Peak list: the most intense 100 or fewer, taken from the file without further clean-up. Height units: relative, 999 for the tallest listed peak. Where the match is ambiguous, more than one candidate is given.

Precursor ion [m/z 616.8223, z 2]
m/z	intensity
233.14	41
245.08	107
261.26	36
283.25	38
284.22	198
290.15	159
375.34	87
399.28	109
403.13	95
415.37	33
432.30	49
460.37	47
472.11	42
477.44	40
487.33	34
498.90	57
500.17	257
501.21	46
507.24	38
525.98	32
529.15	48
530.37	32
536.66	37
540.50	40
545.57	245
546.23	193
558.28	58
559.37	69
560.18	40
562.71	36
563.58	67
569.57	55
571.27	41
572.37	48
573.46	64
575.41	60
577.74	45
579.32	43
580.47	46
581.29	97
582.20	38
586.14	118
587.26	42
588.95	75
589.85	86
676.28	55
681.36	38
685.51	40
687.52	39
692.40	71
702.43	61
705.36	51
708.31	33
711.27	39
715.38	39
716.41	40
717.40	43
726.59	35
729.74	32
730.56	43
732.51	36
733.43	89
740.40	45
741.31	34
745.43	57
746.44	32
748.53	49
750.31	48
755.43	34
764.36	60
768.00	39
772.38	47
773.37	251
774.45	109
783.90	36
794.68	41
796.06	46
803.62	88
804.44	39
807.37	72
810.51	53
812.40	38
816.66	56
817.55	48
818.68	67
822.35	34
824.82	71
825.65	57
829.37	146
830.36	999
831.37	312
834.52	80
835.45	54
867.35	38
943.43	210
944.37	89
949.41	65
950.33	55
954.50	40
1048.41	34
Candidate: AAFLGC(+57.02)LTDVR(+10.01)
Confidence: firm
Molecular formula: C47[13C]6H87N11[15N]4O16S; Monoisotopic mass: 1231.6259 Da; Mass error: +3.4 ppm; Share of listed intensity explained: 47%; Backbone bonds with an ion: 8 of 10; Source protein: Vacuolar protein sorting-associated protein 51 homolog (VPS51, Q9UID3); Order taken from the database: C6-L7, V10-R11
Ions assigned:
y2 284.22
y3 399.28
y4 500.17
y6 773.37
y7 830.36
y8 943.43
y9++ 546.23
y10++ 581.29
b3 290.15
b4 403.13
b5 460.37
b7 733.43
b8 834.52
b9 949.41
y7-H2O 812.40
b7-H2O 715.38
a4 375.34
y4 13C 501.21
y6 13C 774.45
y7 13C 831.37
b8 13C 835.45
y8 13C 944.37

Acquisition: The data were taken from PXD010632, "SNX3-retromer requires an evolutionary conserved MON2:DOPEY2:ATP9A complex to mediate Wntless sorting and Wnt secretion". Sample species: Homo sapiens. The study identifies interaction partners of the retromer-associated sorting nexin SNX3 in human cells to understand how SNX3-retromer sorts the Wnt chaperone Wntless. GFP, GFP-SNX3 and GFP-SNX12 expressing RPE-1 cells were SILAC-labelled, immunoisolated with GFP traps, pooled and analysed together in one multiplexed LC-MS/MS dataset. The sample: strain: RPE-1; material: cell lysate; extract: GFP nanotrap immunoprecipitation; silac channels: GFP (light), GFP-SNX3 (medium), GFP-SNX12 (heavy). Digestion of the proteins employed trypsin. Acquisition: CID on LTQ Orbitrap Velos. The fragment scans are low resolution (about ±0.5 m/z).